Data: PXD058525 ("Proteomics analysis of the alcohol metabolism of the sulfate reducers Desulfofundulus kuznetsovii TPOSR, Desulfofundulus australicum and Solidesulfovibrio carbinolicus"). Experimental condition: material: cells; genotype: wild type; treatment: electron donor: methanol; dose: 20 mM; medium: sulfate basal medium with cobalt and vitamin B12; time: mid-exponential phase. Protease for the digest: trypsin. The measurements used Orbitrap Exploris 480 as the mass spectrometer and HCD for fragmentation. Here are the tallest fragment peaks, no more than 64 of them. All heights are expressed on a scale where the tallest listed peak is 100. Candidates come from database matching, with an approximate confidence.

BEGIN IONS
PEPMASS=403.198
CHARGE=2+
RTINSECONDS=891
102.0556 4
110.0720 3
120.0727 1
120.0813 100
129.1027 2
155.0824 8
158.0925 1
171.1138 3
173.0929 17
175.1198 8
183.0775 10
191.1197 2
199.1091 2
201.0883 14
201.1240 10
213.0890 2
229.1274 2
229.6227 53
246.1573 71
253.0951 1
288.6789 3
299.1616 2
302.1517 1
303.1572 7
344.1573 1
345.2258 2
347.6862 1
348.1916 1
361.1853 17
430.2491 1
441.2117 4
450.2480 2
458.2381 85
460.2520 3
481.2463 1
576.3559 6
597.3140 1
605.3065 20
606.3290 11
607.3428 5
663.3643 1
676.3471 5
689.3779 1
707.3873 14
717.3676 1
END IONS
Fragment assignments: 120.0813: Imm-F; 458.2381: y4; 246.1573: y2; 229.6227: y4 2+; 605.3065: y5; 173.0929: a2; 361.1853: y3; 201.0883: b2; 183.0775: b2-H2O; 175.1198: y1; 303.1572: y5 2+; 676.3471: y6; 441.2117: y4-NH3; 102.0556: a1; 213.0890: int. PD; 229.1274: y2-NH3; 344.1573: y3-NH3; 158.0925: y1-NH3
Call: EAFPDAR
How sure: 0.99
Elemental formula: C35H52N10O12; Share of listed intensity explained: 82%; Cleavages seen: 6 of 6; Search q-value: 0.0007; From protein: Heterodisulfide reductase subunit A (C3Y92_17700, A0A4P6I4P8); Residues whose order the peaks leave open: none